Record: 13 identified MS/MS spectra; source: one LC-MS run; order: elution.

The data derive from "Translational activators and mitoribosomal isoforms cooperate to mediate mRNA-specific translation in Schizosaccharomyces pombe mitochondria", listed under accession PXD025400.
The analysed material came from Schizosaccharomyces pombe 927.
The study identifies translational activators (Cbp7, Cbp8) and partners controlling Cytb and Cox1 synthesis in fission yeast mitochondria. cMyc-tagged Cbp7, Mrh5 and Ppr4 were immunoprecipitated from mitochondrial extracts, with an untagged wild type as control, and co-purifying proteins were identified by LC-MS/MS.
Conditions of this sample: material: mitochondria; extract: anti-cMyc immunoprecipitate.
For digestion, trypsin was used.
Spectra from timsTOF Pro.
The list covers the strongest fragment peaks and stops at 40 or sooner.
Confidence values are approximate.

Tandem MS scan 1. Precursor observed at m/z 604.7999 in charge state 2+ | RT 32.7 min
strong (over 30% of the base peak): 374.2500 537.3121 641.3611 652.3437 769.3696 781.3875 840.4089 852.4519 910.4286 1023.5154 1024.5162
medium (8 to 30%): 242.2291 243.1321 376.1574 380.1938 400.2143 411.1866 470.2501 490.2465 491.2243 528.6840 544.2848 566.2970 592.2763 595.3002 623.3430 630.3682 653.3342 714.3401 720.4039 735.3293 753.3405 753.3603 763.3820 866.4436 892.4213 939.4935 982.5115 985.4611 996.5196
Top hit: ANIEEDYAKR [very high]
Monoisotopic mass: 1207.5833 Da | Matched intensity: 40% | Bonds covered: 6 of 9 | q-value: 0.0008 | Precursor neutral mass: 1207.585 Da
Annotation:
374.2500 y3
537.3121 y4
652.3437 y5
781.3875 y6
910.4286 y7
1023.5154 y8
763.3820 y6-H2O
892.4213 y7-H2O
411.1866 b4-NH3
1024.5162 y8 isotope

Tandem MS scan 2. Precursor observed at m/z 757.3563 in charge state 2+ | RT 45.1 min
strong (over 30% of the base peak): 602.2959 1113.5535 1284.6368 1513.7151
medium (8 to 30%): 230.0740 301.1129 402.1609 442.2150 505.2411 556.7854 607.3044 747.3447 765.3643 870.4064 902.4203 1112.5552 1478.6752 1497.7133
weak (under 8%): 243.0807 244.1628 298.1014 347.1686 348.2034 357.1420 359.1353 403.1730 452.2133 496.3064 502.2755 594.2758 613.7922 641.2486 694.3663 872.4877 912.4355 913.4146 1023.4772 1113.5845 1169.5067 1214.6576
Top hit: NDATPIHYPC(+57.02)TPK [very high]
Monoisotopic mass: 1512.7031 Da | Matched intensity: 66% | Bonds covered: 9 of 12 | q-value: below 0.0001 | Precursor neutral mass: 1512.698 Da
Annotation:
244.1628 y2
505.2411 y4
602.2959 y5
765.3643 y6
902.4203 y7
1112.5552 y9
556.7854 y9 2+
607.3044 y10 2+
1284.6368 y11
230.0740 b2
301.1129 b3
402.1609 b4
912.4355 b8
1169.5067 b10
747.3447 y6-H2O
1513.7151 precursor
348.2034 int PIH
359.1353 int PC(+57.02)T

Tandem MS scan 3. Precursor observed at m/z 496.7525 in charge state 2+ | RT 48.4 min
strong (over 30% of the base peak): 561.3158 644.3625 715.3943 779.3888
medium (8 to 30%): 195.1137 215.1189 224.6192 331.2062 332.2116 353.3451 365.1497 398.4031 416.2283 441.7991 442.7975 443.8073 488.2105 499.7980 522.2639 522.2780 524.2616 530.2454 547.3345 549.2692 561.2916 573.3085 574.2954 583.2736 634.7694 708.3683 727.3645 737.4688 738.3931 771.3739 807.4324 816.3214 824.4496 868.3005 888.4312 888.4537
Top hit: NVAM(+15.99)MVVGR [high]
Monoisotopic mass: 991.4943 Da | Matched intensity: 34% | Bonds covered: 3 of 8 | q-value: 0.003 | Precursor neutral mass: 991.490 Da
Annotation:
331.2062 y3
561.3158 y5
779.3888 y7
715.3943 y7-CH4SO

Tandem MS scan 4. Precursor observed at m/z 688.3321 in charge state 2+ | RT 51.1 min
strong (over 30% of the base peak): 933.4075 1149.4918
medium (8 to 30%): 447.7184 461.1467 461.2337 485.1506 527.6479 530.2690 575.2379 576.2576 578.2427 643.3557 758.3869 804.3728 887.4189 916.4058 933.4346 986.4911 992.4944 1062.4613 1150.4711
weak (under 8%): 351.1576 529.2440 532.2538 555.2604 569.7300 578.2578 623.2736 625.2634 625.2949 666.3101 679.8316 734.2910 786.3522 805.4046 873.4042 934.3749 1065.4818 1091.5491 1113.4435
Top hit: NSTSVEDLPGSNR [high]
Monoisotopic mass: 1374.6375 Da | Matched intensity: 17% | Bonds covered: 5 of 12 | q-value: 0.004 | Precursor neutral mass: 1374.650 Da
Annotation:
530.2690 y5
643.3557 y6
758.3869 y7
887.4189 y8
986.4911 y9

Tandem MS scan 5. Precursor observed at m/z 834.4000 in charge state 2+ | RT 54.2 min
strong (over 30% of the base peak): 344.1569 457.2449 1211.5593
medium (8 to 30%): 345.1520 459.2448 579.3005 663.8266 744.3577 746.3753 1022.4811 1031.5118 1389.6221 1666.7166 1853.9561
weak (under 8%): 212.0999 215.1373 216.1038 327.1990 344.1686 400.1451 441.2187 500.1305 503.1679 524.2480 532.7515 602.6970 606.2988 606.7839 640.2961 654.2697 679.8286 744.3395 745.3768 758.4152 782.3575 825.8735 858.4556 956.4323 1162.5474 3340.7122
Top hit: TNQIPSASSAADFGSSK [high]
Monoisotopic mass: 1666.7798 Da | Matched intensity: 37% | Bonds covered: 4 of 16 | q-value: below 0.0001 | Precursor neutral mass: 1666.785 Da
Annotation:
640.2961 y6
956.4323 y10
1211.5593 y13
344.1569 b3
457.2449 b4

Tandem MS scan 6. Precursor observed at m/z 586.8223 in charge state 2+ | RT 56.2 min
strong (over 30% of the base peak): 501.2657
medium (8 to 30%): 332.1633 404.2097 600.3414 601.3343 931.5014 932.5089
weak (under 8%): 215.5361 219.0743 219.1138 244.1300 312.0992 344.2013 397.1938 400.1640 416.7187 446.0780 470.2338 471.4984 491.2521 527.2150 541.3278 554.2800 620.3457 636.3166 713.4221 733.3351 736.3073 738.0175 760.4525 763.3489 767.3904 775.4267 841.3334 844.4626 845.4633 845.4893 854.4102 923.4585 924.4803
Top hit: LQSMIVPEAGK [very high]
Monoisotopic mass: 1171.6271 Da | Matched intensity: 45% | Bonds covered: 6 of 10 | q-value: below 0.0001 | Precursor neutral mass: 1171.630 Da
Annotation:
404.2097 y4
501.2657 y5
600.3414 y6
713.4221 y7
844.4626 y8
931.5014 y9
332.1633 int SMI
344.2013 int MIV

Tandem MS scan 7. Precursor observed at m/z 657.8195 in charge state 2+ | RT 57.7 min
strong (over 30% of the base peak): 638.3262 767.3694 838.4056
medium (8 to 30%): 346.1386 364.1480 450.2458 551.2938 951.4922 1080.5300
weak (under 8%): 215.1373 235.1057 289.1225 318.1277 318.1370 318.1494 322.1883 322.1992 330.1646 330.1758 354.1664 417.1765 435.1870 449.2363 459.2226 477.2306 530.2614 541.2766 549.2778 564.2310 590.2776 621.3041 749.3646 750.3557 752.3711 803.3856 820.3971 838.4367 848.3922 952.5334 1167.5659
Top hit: FSEIAESTQFR [very high]
Monoisotopic mass: 1313.6252 Da | Matched intensity: 90% | Bonds covered: 9 of 10 | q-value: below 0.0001 | Precursor neutral mass: 1313.624 Da
Annotation:
322.1883 y2
450.2458 y3
551.2938 y4
638.3262 y5
767.3694 y6
838.4056 y7
951.4922 y8
1080.5300 y9
1167.5659 y10
235.1057 b2
364.1480 b3
477.2306 b4
621.3041 y5-NH3
749.3646 y6-H2O
820.3971 y7-H2O
346.1386 b3-H2O
459.2226 b4-H2O
530.2614 b5-H2O
449.2363 a4
318.1277 int EST
330.1646 int SEI

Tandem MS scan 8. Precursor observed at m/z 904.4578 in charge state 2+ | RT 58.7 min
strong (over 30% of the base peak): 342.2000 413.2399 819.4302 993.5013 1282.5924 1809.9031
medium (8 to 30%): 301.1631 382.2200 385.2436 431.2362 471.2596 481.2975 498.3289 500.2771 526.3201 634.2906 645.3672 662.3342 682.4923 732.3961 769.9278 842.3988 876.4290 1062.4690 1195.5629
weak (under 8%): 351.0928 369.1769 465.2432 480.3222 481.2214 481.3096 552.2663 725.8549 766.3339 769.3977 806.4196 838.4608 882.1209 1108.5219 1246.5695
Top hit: LLDAISSDSSSSTIQQR [very high]
Monoisotopic mass: 1806.8959 Da | Matched intensity: 56% | Bonds covered: 10 of 16 | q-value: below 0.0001 | Precursor neutral mass: 1806.901 Da
Annotation:
431.2362 y3
645.3672 y5
732.3961 y6
819.4302 y7
993.5013 y9
1108.5219 y10
1195.5629 y11
1282.5924 y12
342.2000 b3
413.2399 b4
526.3201 b5
1246.5695 b13-H2O
385.2436 a4
498.3289 a5

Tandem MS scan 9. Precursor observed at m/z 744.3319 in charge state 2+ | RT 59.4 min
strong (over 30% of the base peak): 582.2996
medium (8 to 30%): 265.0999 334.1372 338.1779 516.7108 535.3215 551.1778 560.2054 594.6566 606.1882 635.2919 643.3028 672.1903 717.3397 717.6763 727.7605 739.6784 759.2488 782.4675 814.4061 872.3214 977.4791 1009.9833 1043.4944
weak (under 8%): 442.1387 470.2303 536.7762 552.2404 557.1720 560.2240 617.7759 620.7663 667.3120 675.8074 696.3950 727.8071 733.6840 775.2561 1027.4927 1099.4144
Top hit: SDNQNM(+15.99)SLPFYR [high]
Monoisotopic mass: 1486.6511 Da | Matched intensity: 30% | Bonds covered: 4 of 11 | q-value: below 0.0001 | Precursor neutral mass: 1486.649 Da
Annotation:
338.1779 y2
582.2996 y4
1043.4944 y8
643.3028 y10 2+
775.2561 b7-H2O

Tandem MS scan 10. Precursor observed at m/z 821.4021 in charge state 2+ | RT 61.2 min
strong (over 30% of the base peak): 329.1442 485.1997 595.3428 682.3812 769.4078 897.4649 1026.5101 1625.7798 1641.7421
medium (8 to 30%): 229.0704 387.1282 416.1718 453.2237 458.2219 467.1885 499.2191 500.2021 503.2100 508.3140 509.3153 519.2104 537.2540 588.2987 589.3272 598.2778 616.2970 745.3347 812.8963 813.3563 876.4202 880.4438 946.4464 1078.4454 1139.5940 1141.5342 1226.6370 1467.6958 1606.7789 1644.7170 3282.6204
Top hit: VDNSSIEQSSSFLTK [very high]
Monoisotopic mass: 1640.7893 Da | Matched intensity: 61% | Bonds covered: 9 of 14 | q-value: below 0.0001 | Precursor neutral mass: 1640.790 Da
Annotation:
508.3140 y4
595.3428 y5
682.3812 y6
769.4078 y7
897.4649 y8
1026.5101 y9
1139.5940 y10
1226.6370 y11
329.1442 b3
416.1718 b4
503.2100 b5
616.2970 b6
745.3347 b7
880.4438 y8-NH3
485.1997 b5-H2O
598.2778 b6-H2O
588.2987 a6
812.8963 precursor-NH3 2+
458.2219 int SIEQ

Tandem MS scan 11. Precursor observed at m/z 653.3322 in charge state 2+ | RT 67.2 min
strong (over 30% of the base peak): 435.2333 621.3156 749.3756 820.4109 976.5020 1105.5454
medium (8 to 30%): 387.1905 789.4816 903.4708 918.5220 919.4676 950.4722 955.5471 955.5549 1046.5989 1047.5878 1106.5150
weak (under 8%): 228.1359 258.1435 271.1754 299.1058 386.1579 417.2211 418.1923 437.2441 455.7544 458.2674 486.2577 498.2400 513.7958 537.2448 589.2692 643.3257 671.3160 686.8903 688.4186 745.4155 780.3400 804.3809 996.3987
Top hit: SIEGVAQWPYR [very high]
Monoisotopic mass: 1304.6513 Da | Matched intensity: 62% | Bonds covered: 7 of 10 | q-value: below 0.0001 | Precursor neutral mass: 1304.650 Da
Annotation:
435.2333 y3
621.3156 y4
749.3756 y5
820.4109 y6
976.5020 y8
1105.5454 y9
387.1905 b4
486.2577 b5
950.4722 b9-H2O
228.1359 int GVA

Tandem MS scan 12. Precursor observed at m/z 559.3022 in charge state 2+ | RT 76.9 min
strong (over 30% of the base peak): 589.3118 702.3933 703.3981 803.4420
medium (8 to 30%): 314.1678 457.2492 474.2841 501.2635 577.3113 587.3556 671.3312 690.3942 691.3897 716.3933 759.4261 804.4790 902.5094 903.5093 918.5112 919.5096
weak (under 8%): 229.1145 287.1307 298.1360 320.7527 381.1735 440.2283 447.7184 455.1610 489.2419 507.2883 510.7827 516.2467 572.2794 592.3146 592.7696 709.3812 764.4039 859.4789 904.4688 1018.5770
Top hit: TNVTLDWIR [very high]
Monoisotopic mass: 1116.5928 Da | Matched intensity: 39% | Bonds covered: 5 of 8 | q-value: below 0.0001 | Precursor neutral mass: 1116.590 Da
Annotation:
474.2841 y3
589.3118 y4
702.3933 y5
803.4420 y6
902.5094 y7
572.2794 y4-NH3
516.2467 int TLDW

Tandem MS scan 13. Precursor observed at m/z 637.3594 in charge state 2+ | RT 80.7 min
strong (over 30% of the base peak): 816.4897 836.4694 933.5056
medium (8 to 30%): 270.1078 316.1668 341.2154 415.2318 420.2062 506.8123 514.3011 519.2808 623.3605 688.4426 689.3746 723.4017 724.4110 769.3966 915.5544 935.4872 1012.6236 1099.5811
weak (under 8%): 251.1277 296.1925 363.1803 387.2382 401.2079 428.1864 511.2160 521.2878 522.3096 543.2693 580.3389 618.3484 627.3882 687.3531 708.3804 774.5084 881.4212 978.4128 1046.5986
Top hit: NLIPFAVVGSEK [very high]
Monoisotopic mass: 1272.7078 Da | Matched intensity: 42% | Bonds covered: 8 of 11 | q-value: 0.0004 | Precursor neutral mass: 1272.704 Da
Annotation:
363.1803 y3
420.2062 y4
519.2808 y5
618.3484 y6
689.3746 y7
933.5056 y9
1046.5986 y10
580.3389 y11 2+
341.2154 b3
316.1668 int PFA
415.2318 int PFAV
514.3011 int PFAVV